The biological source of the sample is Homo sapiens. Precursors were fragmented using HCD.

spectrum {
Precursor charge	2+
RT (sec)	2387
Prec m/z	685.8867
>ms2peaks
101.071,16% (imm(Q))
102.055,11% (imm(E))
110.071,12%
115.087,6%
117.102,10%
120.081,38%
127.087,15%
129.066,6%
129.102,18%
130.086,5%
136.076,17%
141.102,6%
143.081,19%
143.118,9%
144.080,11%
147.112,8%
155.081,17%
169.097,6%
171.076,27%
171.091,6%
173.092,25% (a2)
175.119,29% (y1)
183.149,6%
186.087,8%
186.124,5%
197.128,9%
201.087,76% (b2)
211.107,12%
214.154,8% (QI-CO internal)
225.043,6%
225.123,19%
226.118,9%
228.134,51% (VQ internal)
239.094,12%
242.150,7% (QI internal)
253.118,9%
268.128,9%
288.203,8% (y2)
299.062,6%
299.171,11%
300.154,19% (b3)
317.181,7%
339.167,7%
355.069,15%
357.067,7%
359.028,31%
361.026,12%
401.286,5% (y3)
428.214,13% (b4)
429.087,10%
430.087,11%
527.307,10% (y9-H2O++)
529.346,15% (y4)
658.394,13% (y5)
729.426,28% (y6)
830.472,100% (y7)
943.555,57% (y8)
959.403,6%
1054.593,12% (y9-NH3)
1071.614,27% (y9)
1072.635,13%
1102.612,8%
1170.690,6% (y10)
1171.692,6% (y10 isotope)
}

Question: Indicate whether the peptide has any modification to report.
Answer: No, none.

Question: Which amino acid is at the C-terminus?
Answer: Arginine, R.

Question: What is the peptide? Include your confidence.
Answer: AEVQITAEQLLR (99%)

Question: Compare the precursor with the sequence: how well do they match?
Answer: The deviation from the calculated m/z of 685.8855 is +1.7 ppm.